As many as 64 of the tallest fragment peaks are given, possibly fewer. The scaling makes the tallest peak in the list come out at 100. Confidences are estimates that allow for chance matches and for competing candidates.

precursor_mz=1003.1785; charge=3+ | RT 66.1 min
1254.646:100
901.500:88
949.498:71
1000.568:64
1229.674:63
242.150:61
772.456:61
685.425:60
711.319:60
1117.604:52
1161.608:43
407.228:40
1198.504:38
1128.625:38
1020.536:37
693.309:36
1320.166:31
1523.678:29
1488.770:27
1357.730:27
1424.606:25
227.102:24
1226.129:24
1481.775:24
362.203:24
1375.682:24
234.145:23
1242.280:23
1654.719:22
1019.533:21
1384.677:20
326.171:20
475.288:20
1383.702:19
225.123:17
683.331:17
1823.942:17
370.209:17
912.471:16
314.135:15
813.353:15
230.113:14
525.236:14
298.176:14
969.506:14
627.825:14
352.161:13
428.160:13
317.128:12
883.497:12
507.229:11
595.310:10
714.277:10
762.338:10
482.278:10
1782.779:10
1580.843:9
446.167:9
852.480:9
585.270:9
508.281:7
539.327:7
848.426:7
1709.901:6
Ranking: {"LQQGMESPVTINEVVQPHAPGSISTPYK": 0.99}
Monoisotopic mass: 3006.5121 Da
Mass error: +0.5 ppm
Explained intensity: 34%
Protein match: Zinc finger protein 217 (Zfp217, Q3U0X6)
Location: 181-208
Species: Mus musculus
Order taken from the database: L1-Q2, G4-S7, P8-V9, T10-I11, V15-Q16, P17-H18, P20-I23, P26-K28
What each peak is: 225.123 b2-NH3+, 242.150 b2+, 298.176 PVT internal, 314.135 ESP internal, 317.128 QGM internal, 370.209 b3+, 407.228 y3+, 508.281 y4+, 595.310 y5+, 627.825 y12++, 912.471 y17++, 949.498 y9+, 1019.533 y19++, 1020.536 y10+, 1117.604 y21++, 1254.646 y12+, 1383.702 y26++, 1481.775 y14+, 1580.843 y15+, 1709.901 y16+, 1823.942 y17+

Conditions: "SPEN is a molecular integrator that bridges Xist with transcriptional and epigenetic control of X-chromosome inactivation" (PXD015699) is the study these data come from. Source organism: Mus musculus. Proteins were subjected to digestion with trypsin. Fragmentation by HCD; spectra measured on Q Exactive HF-X.